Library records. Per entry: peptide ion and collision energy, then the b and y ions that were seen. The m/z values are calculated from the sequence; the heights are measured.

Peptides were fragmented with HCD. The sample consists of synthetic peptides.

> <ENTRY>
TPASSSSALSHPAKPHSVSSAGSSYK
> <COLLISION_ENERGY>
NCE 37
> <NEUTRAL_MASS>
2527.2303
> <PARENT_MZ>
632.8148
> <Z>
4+
147.113  33% = y1
199.108  53% = b2
270.145  26% = b3
310.176  21% = y2
357.177  7% = b4
397.208  14% = y3
444.209  3% = b5
469.241  2% = y14+++
484.240  6% = y4
501.591  2% = y15+++
541.262  24% = y5
547.278  8% = y16+++
555.265  11% = y11++
576.288  5% = y17+++
603.791  28% = y12++
612.299  13% = y6
613.983  4% = y18+++
666.673  8% = y20+++
667.839  14% = y13++
689.310  6% = b8
695.684  8% = y21+++
699.331  22% = y7
703.357  8% = y14++
711.350  3% = b23+++
724.694  11% = y22+++
751.884  100% = y15++
753.705  21% = y23+++
777.384  12% = y24+++
786.363  57% = y8
802.394  6% = b9
809.735  3% = y25+++
820.413  17% = y16++
863.929  20% = y17++
885.431  25% = y9
889.426  3% = b10
920.471  14% = y18++
955.990  10% = y19++
972.463  50% = y10
999.506  9% = y20++
1043.022  6% = y21++
1086.538  4% = y22++
1109.522  12% = y11
1206.575  56% = y12
1334.670  2% = y13
1405.707  3% = y14
1502.760  11% = y15

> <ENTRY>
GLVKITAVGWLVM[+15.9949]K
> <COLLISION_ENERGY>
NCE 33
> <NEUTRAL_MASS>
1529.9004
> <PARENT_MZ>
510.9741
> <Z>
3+
147.113  22% = y1
171.113  9% = b2
253.654  2% = y4++
270.181  8% = b3
294.148  53% = y2
346.694  6% = y5++
393.217  60% = y3
506.301  84% = y4
510.781  11% = y9++
612.408  21% = b6
683.445  100% = b7
692.380  24% = y5
749.401  82% = y6
782.513  15% = b8
839.535  25% = b9
848.470  4% = y7
1020.555  2% = y9
1025.614  6% = b10

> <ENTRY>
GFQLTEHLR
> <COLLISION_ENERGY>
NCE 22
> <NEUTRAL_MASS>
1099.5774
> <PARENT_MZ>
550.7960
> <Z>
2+
175.119  8% = y1
205.097  31% = b2
288.203  15% = y2
333.156  77% = b3
425.262  23% = y3
446.240  8% = b4
448.751  100% = y7++
522.285  15% = y8++
547.287  23% = b5
554.305  38% = y4
655.352  100% = y5
768.436  100% = y6
896.495  46% = y7
926.473  15% = b8

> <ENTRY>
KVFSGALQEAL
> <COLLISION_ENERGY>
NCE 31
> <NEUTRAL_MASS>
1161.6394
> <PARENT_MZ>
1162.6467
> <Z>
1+
132.102  3% = y1
203.139  4% = y2
228.171  5% = b2
375.239  8% = b3
460.240  8% = y4
519.293  12% = b5
590.330  72% = b6
644.361  4% = y6
701.383  6% = y7
703.414  100% = b7
788.415  6% = y8
831.472  65% = b8
935.483  8% = y9
960.515  78% = b9
1031.552  66% = b10

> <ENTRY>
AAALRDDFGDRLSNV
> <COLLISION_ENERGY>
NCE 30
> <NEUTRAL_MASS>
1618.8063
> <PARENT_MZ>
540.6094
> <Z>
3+
118.086  14% = y1
143.081  19% = b2
588.346  3% = y5
594.791  5% = b11++
651.333  4% = b12++
694.849  12% = b13++
703.373  4% = y6
703.855  13% = y12++
713.358  13% = b7
739.373  100% = y13++
751.871  48% = b14++
760.395  12% = y7
774.892  23% = y14++
907.463  3% = y8

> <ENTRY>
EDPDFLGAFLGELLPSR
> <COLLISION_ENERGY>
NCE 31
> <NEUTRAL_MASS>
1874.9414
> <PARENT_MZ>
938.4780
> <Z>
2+
175.119  9% = y1
245.077  4% = b2
359.204  49% = y3
457.157  2% = b4
472.288  12% = y4
585.372  11% = y5
604.225  14% = b5
714.414  4% = y6
717.309  11% = b6
771.436  41% = y7
774.330  2% = b7
816.443  6% = y15++
845.368  6% = b8
884.520  24% = y8
992.436  4% = b9
1031.588  41% = y9
1102.625  21% = y10
1159.647  100% = y11
1272.731  33% = y12
1419.799  8% = y13
1534.826  2% = y14

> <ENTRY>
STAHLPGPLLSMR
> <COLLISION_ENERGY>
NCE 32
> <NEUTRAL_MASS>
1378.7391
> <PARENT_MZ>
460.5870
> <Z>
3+
175.119  14% = y1
189.087  2% = b2
253.641  2% = y4++
306.159  7% = y2
332.674  2% = b7++
358.710  11% = y6++
381.201  18% = b8++
393.191  62% = y3
397.183  17% = b4
435.747  3% = y8++
437.743  2% = b9++
506.276  100% = y4
510.267  47% = b5
607.320  2% = b6
619.360  40% = y5
664.341  76% = b7
716.412  7% = y6
773.434  7% = y7
870.487  10% = y8
874.478  9% = b9
983.571  1% = y9

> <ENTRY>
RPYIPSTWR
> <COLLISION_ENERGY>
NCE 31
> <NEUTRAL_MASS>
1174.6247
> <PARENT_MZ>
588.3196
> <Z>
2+
175.119  51% = y1
254.161  2% = b2
361.198  4% = y2
417.224  5% = b3
510.269  9% = y8++
530.309  26% = b4
549.278  1% = y4
646.331  41% = y5
714.393  10% = b6
759.415  14% = y6
815.441  32% = b7
922.478  12% = y7
1001.520  27% = b8
1019.531  100% = y8

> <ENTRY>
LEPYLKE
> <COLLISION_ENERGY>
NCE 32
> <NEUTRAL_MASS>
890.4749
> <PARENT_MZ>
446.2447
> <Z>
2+
148.060  10% = y1
243.134  58% = b2
276.155  75% = y2
325.181  73% = y5++
389.239  48% = y3
552.303  33% = y4
649.356  100% = y5
778.398  2% = y6

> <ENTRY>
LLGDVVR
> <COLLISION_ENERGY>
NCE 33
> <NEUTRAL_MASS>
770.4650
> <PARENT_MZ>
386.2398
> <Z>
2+
175.119  16% = y1
227.175  5% = b2
274.187  3% = y2
373.256  33% = y3
488.283  5% = y4
545.304  100% = y5
658.388  41% = y6